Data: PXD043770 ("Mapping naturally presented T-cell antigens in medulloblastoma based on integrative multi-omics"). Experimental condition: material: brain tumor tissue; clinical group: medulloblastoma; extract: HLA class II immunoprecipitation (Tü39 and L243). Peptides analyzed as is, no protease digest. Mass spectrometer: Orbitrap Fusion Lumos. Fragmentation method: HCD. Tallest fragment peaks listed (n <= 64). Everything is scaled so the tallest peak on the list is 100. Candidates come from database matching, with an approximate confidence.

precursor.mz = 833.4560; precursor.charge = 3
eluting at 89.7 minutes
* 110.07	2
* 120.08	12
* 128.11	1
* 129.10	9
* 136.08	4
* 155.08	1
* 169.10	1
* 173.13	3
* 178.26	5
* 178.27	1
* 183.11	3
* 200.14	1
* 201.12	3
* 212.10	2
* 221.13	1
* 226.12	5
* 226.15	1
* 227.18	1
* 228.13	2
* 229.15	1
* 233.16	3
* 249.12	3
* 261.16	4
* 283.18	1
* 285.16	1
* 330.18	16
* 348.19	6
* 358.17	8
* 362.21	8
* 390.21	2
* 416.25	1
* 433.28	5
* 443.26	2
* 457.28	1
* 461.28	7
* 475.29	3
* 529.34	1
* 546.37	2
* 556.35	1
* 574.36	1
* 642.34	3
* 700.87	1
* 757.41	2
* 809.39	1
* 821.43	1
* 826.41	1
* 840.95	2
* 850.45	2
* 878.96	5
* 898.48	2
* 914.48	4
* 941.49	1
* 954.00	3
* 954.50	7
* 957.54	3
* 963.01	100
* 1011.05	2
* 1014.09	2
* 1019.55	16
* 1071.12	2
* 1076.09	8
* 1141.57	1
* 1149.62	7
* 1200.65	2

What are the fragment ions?
110.07 = H immonium | 120.08 = F immonium | 136.08 = Y immonium | 169.10 = int. PA | 173.13 = a2 | 183.11 = b2-H2O | 201.12 = b2 | 221.13 = int. TF-CO | 226.12 = int. PAG | 227.18 = int. LL | 233.16 = int. FL-CO | 249.12 = int. TF | 261.16 = int. FL | 330.18 = b3-H2O | 348.19 = b3 | 362.21 = int. TFL | 433.28 = a4 | 443.26 = b4-H2O | 461.28 = b4 | 475.29 = int. TFLL | 546.37 = a5 | 556.35 = b5-H2O | 574.36 = b5 | 700.87 = y11^2+ | 757.41 = y12^2+ | 821.43 = y6 | 850.45 = y13^2+ | 878.96 = y14^2+ | 914.48 = y15^2+ | 954.00 = y16-H2O^2+ | 954.50 = y16-NH3^2+ | 963.01 = y16^2+ | 1019.55 = y17^2+ | 1076.09 = y18^2+ | 1149.62 = y19^2+

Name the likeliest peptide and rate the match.
VTFLLPAGWILSHLETYRRPE
How sure: 99%

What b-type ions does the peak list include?
b2, b3, b4 and b5.

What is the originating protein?
Cytochrome c oxidase subunit 8A, mitochondrial (COX8A, P10176), residues 49 to 69.

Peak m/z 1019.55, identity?
The peak at m/z 1019.55 belongs to y17^2+, i.e. the last 17 residues (LPAGWILSHLETYRRPE), charge 2+.

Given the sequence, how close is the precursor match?
Since the calculated m/z is 833.4567, the error works out to -0.8 ppm.